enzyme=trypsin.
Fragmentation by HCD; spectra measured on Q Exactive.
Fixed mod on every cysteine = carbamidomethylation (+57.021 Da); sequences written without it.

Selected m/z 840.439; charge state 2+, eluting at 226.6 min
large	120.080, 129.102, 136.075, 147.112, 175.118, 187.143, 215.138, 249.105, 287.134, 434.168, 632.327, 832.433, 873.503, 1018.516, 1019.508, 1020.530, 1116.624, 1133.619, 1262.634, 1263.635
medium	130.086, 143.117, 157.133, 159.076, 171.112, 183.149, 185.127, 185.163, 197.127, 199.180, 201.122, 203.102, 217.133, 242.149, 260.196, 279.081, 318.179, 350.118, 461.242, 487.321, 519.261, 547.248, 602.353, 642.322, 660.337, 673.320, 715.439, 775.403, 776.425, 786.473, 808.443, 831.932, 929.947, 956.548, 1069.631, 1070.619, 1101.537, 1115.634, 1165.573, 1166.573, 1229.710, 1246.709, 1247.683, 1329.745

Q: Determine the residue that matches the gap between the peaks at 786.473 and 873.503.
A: The gap equals 87.030 and corresponds to serine (S), which has a residue mass of 87.032.

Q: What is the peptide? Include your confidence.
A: TGQM[Oxidation]ILM[Oxidation]SAIDNLIK
Confidence in the match: very high

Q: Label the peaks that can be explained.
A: 129.102 (y_1-H2O+), 130.086 (y_1-NH3+), 147.112 (y_1+), 159.076 (b_2+), 260.196 (y_2+), 287.134 (b_3+), 434.168 (b_4+), 461.242 (int(ILM[Oxidation]S)), 487.321 (y_4+), 519.261 (a_5+), 547.248 (b_5+), 602.353 (y_5+), 642.322 (b_6-H2O+), 660.337 (b_6+), 715.439 (y_6+), 786.473 (y_7+), 831.932 (prec-NH3++), 873.503 (y_8+), 1020.530 (y_9+), 1133.619 (y_10+), 1246.709 (y_11+), 1329.745 (y_12-CH4SO+)

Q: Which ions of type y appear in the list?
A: y1, y2, y4, y5, y6, y7, y8, y9, y10 and y11.